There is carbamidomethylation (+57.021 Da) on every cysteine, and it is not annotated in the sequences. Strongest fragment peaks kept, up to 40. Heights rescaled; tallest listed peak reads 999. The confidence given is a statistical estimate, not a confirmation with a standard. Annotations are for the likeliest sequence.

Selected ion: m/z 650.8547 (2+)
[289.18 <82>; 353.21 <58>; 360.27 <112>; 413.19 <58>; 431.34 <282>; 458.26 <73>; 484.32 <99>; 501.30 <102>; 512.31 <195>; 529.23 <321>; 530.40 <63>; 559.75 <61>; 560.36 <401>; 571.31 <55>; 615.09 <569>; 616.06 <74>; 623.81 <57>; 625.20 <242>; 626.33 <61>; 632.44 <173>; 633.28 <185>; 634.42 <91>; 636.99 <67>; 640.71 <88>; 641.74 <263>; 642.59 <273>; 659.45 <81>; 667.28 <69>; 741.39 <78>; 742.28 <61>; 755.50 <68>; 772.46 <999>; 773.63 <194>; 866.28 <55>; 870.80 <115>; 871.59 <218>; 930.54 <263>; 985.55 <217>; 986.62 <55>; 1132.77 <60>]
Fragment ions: {"y2": 289.18, "y3": 360.27, "b4-NH3": 413.19, "y4": 431.34, "y9-H2O^2": 484.32, "a5": 501.30, "b5-NH3": 512.31, "b5": 529.23, "b5 M+1": 530.40, "y5": 560.36, "p-H2O^2": 641.74, "y6": 659.45, "b7": 741.39, "y7-NH3": 755.50, "y7": 772.46, "y7 M+1": 773.63, "y8": 871.59, "y9": 985.55, "y9 M+1": 986.62, "y10": 1132.77}
Sequence: APFNVIVEAANR (near certain, 99%)
Modifications: none | Calculated mass: 1299.6935 Da | Share of listed intensity explained: 59% | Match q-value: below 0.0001 | Precursor neutral mass: 1299.695 Da

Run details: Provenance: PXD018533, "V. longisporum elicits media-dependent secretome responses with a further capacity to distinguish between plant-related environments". The biological material was derived from Verticillium longisporum. Sample details: strain: Vl43; material: culture supernatant (exoproteome); medium: simulated xylem medium; time: 4 days in test medium after 4 days pre-culture. Cleaved with trypsin. Acquisition: CID on LTQ Orbitrap Velos. Fragment tolerance: 0.5 m/z.